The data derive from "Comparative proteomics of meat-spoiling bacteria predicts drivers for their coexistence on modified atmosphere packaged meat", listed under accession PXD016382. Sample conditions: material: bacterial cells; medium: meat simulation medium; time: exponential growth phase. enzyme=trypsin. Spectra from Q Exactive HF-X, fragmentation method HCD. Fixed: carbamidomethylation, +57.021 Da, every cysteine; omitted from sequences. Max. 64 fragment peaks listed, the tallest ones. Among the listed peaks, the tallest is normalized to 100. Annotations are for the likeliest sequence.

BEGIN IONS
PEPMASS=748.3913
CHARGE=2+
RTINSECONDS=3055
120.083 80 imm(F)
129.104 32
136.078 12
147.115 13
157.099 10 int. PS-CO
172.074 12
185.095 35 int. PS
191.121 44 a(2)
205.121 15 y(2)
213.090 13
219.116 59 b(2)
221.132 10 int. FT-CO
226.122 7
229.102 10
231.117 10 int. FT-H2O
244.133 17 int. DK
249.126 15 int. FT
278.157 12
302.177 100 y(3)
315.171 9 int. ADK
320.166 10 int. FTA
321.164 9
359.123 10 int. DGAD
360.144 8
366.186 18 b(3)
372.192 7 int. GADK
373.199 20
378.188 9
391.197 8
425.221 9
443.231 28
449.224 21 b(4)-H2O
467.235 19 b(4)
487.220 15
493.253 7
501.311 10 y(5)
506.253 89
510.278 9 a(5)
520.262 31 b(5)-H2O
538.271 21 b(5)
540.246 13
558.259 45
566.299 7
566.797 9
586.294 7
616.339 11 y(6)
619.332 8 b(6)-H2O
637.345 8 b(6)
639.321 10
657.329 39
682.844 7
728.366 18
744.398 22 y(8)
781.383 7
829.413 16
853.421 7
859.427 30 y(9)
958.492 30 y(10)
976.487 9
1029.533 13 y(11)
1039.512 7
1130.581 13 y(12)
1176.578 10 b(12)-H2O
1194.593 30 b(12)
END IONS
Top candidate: AFFTAVDGADKAPSV, 0.90
Modified residues: none | Molecular formula: C68H102N16O22 | Precursor mass error: +21.8 ppm | Backbone bonds with an ion: 10 of 14 | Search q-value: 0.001 | Taxon: Carnobacterium maltaromaticum | Observed mass: 1494.768 Da | Specificity: one end was not made by the enzyme | Residues the ladder does not order: A1-F2, G8-A9, K11-A12, S14-V15